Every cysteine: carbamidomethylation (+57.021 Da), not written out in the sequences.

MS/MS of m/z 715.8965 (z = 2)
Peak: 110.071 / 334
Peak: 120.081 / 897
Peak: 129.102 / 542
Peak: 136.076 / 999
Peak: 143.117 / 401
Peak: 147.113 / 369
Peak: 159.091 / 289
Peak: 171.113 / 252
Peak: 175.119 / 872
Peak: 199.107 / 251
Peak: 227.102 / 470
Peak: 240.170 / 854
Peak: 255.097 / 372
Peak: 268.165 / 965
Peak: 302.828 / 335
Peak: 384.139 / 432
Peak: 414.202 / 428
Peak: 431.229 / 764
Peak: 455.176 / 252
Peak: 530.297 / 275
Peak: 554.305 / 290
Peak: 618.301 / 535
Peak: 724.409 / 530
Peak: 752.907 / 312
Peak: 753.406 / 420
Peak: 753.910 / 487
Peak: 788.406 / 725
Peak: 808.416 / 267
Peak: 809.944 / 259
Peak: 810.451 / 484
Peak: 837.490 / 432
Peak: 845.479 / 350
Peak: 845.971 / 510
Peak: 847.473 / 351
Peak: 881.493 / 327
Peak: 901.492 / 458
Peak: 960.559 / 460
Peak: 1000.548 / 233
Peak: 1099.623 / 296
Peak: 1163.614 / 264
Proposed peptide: [+26.0157]-QLYVLGLPAM[+15.9949]QR
Match probability: 0.80
Other contenders: none of these, 0.20
Observed mass: 1429.778 Da
Peaks accounted for: 175.119 y1 | 618.301 y5 | 788.406 y7 | 901.492 y8 | 1163.614 y10 | 268.165 b2 | 431.229 b3 | 530.297 b4 | 554.305 y5-CH4SO | 724.409 y7-CH4SO | 837.490 y8-CH4SO | 1099.623 y10-CH4SO | 414.202 b3-NH3 | 240.170 a2 | 143.117 int. LG-CO | 171.113 int. LG | 136.076 imm. Y

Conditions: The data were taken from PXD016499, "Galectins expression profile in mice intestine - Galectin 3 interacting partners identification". Sample species: Mus musculus. Experimental condition: strain: C57BL/6; material: jejunum enterocytes. The sample was digested using trypsin. How were the ions fragmented? By HCD.